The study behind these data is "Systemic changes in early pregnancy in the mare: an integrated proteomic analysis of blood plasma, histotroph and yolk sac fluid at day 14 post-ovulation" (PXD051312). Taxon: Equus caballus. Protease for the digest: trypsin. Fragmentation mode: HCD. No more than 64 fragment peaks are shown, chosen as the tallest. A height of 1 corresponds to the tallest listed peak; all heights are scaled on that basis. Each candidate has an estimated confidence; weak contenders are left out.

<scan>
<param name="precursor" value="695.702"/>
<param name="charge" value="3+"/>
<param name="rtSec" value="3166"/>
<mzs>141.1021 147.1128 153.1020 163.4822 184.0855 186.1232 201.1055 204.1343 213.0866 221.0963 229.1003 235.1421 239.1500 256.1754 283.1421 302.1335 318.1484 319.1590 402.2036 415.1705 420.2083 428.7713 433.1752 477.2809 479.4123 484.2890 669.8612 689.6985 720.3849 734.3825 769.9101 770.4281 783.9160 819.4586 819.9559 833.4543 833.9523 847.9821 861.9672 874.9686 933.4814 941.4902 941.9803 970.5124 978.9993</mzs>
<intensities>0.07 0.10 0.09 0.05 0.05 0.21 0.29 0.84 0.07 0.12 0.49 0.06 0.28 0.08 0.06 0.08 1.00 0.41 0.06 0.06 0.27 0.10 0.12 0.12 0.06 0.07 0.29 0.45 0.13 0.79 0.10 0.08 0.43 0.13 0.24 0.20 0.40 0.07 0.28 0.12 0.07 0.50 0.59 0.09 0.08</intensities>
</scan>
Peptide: VRVEVVRDGQAEEVVTN(+0.98)GK (99%)
Mods: deamidation on N17; Molecular formula: C87H149N27O32; Calculated monoisotopic mass: 2084.0862 Da; Cleavages seen: 10 of 18; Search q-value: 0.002; Protein: Peptidyl arginine deiminase 2 (PADI2, F6ZCA4); Precursor neutral mass: 2084.084 Da; Residues the ladder does not order: V1-R2, V3-E4, V5-D8, G9-E12
Labelled peaks: y2 (204.1343) | b13(2+) (734.3825) | b17(2+) (941.4902) | p-18(3+) (689.6985) | b14(2+) (783.9160) | y3 (319.1590) | b15(2+) 13C (833.9523) | b12(2+) (669.8612) | b2-17 (239.1500) | y4 (420.2083) | y2-18 (186.1232) | b15(2+) (833.4543) | b16-18(2+) (874.9686) | b8(2+) (477.2809) | y1 (147.1128) | b2 (256.1754) | y3-17 (302.1335) | b4 (484.2890) | y4-18 (402.2036)